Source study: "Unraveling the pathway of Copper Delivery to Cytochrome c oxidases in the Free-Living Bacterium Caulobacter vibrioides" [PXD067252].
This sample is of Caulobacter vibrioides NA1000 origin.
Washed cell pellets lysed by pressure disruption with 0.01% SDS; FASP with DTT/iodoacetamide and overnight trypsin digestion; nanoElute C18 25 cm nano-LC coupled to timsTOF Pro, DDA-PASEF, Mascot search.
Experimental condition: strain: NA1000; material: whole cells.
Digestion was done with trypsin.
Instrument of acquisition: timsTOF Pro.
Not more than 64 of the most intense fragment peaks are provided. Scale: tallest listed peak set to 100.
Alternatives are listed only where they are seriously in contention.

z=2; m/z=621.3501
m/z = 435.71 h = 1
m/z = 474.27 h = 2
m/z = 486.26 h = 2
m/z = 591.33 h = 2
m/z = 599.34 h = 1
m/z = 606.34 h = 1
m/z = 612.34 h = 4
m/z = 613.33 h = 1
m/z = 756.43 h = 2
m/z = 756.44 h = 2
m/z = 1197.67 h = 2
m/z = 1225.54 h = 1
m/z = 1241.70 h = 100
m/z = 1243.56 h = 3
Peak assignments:
parent	1241.70
parent-H2O^2	612.34
y7	756.43
b4	486.26
y4	474.27
Putative IDs:
* LSERPGKPTTR, 60%
Neutral mass: 1240.686 Da